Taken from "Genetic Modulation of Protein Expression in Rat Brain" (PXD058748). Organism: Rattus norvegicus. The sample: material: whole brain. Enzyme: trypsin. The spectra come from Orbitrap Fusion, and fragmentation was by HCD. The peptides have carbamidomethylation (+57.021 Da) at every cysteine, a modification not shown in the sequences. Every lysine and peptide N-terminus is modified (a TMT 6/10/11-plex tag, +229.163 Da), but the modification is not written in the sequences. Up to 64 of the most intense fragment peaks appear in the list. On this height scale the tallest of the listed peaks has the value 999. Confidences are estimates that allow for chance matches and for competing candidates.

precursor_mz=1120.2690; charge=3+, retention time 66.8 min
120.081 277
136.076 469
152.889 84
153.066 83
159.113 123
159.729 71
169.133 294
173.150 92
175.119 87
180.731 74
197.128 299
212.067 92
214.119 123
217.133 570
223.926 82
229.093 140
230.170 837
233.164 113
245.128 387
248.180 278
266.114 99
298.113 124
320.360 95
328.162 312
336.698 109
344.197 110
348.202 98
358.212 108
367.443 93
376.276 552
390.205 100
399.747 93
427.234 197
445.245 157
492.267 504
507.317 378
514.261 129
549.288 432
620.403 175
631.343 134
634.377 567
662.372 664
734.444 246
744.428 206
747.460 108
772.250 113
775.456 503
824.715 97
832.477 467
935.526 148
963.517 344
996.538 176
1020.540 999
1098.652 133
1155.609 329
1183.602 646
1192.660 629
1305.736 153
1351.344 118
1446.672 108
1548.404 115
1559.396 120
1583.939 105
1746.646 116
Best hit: FDGILGMGYPFISVNNVLPVFDNLMK
Assignment confidence: confident
Mods: only the fixed ones
Calculated monoisotopic mass: 3357.7911 Da
Mass error: -1.8 ppm
Matched intensity: 78%
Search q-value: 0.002
Order taken from the database: F1-D2, P10-V17, P19-V20, F21-D22
What each peak is:
* 120.081 = Imm-F
* 136.076 = Imm-Y
* 169.133 = int. PV-CO
* 197.128 = int. PV
* 214.119 = int. VN
* 217.133 = int. PF-CO
* 229.093 = int. NN
* 230.170 = cleaved tag
* 245.128 = int. PF
* 328.162 = int. VNN
* 344.197 = int. PVF
* 358.212 = int. PFI
* 376.276 = y1
* 427.234 = int. VNNV
* 445.245 = int. PFIS
* 492.267 = b2
* 507.317 = y2
* 549.288 = b3
* 620.403 = y3
* 634.377 = a4
* 662.372 = b4
* 734.444 = y4
* 747.460 = a5
* 775.456 = b5
* 832.477 = b6
* 935.526 = a7
* 963.517 = b7
* 996.538 = y6
* 1020.540 = b8
* 1155.609 = a9
* 1183.602 = b9
* 1192.660 = y8
* 1305.736 = y9